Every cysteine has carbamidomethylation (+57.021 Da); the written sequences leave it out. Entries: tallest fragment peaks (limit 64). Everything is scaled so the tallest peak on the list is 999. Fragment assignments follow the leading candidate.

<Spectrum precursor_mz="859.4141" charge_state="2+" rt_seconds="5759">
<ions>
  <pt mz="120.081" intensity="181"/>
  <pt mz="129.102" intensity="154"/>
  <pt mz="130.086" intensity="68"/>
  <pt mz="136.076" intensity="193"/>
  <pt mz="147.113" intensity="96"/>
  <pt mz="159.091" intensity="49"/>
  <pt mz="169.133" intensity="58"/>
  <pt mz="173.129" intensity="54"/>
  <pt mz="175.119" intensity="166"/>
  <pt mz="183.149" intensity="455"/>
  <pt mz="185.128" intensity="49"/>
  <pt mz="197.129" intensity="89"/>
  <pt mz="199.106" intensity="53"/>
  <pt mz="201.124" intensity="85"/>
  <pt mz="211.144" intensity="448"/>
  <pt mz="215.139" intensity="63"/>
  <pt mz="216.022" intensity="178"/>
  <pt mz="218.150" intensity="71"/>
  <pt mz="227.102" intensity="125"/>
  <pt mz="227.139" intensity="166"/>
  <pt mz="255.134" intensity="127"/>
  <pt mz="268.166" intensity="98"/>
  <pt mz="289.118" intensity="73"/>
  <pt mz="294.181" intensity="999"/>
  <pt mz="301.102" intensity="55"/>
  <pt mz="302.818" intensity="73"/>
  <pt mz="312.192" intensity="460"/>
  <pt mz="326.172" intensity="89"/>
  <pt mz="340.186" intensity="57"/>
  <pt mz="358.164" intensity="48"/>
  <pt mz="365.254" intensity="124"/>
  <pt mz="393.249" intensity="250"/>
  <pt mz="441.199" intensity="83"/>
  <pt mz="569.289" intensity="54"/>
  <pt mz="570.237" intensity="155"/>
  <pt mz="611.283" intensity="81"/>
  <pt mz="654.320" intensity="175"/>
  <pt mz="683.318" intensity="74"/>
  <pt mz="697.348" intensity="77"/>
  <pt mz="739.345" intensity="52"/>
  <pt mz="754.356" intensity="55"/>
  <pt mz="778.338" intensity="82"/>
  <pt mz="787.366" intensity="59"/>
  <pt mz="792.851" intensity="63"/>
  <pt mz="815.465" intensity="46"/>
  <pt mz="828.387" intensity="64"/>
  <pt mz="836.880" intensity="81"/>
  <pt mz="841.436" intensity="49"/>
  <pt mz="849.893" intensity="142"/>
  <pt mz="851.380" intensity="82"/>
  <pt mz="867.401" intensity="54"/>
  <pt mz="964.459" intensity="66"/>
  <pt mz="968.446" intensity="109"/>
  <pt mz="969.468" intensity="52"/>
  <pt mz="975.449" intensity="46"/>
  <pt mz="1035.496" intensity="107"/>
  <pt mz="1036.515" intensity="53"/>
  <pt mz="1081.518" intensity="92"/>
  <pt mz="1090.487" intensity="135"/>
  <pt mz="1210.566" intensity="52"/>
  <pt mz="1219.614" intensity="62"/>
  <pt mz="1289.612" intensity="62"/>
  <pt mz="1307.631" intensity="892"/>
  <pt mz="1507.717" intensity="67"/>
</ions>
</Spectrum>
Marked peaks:
147.113 y1 +K
851.380 y7
964.459 y8 +L
1035.496 y9 +A
255.134 b2 +[+26.0157]-DL
326.172 b3 +A
441.199 b4 +D
570.237 b5 +E
683.318 b6 +L
754.356 b7 +A
129.102 y1-H2O
130.086 y1-NH3
1507.717 b14-CH4SO
227.139 a2
Peptide candidates:
  [+26.0157]-DLADELALVDVM[+15.9949]EDK	40%
Observed mass: 1716.814 Da

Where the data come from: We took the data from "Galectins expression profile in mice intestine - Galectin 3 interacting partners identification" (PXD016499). Species sampled: Mus musculus. Sample conditions: strain: C57BL/6; material: jejunum enterocytes. Digestion was done with trypsin. For these spectra the fragmentation method was HCD.